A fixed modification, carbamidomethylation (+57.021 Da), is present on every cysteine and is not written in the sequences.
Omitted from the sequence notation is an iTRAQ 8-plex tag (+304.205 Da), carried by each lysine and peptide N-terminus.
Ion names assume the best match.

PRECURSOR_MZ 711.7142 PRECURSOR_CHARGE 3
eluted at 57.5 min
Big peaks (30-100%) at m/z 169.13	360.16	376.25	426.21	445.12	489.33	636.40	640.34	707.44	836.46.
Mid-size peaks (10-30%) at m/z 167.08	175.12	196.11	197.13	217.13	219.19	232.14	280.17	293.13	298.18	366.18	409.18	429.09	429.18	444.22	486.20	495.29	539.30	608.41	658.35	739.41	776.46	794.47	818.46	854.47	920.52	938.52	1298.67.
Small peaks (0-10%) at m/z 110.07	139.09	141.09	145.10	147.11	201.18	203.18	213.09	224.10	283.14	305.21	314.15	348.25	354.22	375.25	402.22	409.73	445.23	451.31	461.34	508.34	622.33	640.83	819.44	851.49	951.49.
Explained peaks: -
Proposed sequence: no confident match

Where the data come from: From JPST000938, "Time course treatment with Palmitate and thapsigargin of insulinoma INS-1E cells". Sample species: Rattus rattus. Sample details: material: INS-1E insulinoma cells; strain: INS-1E. Protein cleavage by trypsin. Mass spectrometer: LTQ Orbitrap Velos. Fragmentation method: HCD.